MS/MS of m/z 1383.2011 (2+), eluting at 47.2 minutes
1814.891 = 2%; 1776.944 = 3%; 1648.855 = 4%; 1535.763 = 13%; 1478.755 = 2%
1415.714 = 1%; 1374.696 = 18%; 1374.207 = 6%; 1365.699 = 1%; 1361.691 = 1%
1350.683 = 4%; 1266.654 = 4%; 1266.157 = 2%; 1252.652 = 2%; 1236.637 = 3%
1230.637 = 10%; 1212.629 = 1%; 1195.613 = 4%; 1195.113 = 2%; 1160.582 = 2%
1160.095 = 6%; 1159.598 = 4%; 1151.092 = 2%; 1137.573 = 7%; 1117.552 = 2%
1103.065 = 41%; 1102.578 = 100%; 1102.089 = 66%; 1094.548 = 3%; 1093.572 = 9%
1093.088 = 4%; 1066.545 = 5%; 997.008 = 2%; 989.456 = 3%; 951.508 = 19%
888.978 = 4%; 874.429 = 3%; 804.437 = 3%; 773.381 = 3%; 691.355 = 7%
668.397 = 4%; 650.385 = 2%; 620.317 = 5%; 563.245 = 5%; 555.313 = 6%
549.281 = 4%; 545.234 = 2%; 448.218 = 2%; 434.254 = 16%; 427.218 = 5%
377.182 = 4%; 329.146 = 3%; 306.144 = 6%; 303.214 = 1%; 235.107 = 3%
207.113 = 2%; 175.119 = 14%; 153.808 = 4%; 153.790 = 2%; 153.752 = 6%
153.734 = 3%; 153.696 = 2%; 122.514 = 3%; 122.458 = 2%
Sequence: SFAAADPLTDKIGQNVADFLAADMKR (very strong, 99%)
Calculated mass: 2764.3854 Da; Explained intensity: 60%; Backbone bonds with an ion: 21 of 25; Protein match: Succinate CoA transferase (Amuc_0206, B2UMA1); Protein's organism: Akkermansia muciniphila; Order not fixed by the main ion series: S1-F2, P7-L8, G13-Q14, A17-D18
Interpreted peaks:
1102.089  y20++
951.508  y8
1374.696  p-NH3++
434.254  y3
175.119  y1
1535.763  y14
1230.637  b12
1093.572  y20-NH3++
691.355  y6
1137.573  y10
1160.095  y21++ isotope
555.313  int PLTDK
306.144  b3
427.218  int DPLT
620.317  y5
563.245  b6
1648.855  y15
888.978  y16++
1350.683  y12
668.397  int PLTDKI
1266.654  y24++ isotope
549.281  y4
1195.613  y22++ isotope
377.182  b4
1159.598  y21++
989.456  b10
804.437  y7
1776.944  y16
773.381  b8
1236.637  y11
329.146  int AAAD
235.107  b2
874.429  b9
1814.891  b18
1266.157  y24++
545.234  b6-H2O
448.218  b5
1117.552  b11
997.008  y18++
207.113  a2
1195.113  y22++
303.214  y2
1212.629  b12-H2O
1415.714  b14

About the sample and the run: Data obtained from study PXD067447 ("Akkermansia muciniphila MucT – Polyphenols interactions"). The sample was prepared from Akkermansia muciniphila ATCC BAA-835. Conditions of this sample: strain: MucT (ATCC BAA-835); material: cells; medium: basal medium; treatment: vehicle control; time: 21 h. Cleavage enzyme: trypsin. The measurements used Orbitrap Exploris 480 as the mass spectrometer and HCD for fragmentation.